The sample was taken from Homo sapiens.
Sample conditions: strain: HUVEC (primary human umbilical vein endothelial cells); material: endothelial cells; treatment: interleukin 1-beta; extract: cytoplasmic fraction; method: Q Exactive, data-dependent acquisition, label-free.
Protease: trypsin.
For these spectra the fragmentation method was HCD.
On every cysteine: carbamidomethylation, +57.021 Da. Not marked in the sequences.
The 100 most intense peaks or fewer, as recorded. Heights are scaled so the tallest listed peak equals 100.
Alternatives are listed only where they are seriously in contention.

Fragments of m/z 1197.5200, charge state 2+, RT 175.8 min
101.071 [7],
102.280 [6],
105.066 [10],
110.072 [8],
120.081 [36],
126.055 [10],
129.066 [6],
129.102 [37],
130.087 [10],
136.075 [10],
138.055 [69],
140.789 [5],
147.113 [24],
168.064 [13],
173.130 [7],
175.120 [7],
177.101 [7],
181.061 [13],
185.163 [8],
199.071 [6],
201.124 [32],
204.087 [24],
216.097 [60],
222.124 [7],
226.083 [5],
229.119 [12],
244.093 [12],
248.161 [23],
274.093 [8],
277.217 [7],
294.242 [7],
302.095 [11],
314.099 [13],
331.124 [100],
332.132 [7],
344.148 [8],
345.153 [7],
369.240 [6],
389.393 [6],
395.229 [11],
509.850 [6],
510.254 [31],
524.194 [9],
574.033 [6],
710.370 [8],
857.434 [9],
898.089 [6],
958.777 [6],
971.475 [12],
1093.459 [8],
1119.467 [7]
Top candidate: SQDIDADGQGFCQGGFSIDFTK isolated at M+1 (confidence 0.85)
PTMs: only the fixed ones
Molecular formula: C102H149N27O38S
Explained intensity: 60%
Observed mass: 2393.025 Da (M+1 peak)
Stretches of unproven order: S1-Q2, I4-Q13, S17-I18
Fragment annotation:
* 331.124 = b3+
* 216.097 = b2+
* 129.102 = y1-H2O+
* 120.081 = imm F
* 201.124 = internal SI
* 510.254 = y4+
* 147.113 = y1+
* 248.161 = y2+
* 314.099 = b3-NH3+
* 244.093 = internal QD
* 229.119 = internal DI
* 971.475 = y9+
* 395.229 = y3+
* 302.095 = internal DAD
* 130.087 = y1-NH3+
* 857.434 = y7+
* 710.370 = y6+
* 173.130 = internal SI-CO
* 101.071 = imm Q
* 199.071 = b2-NH3+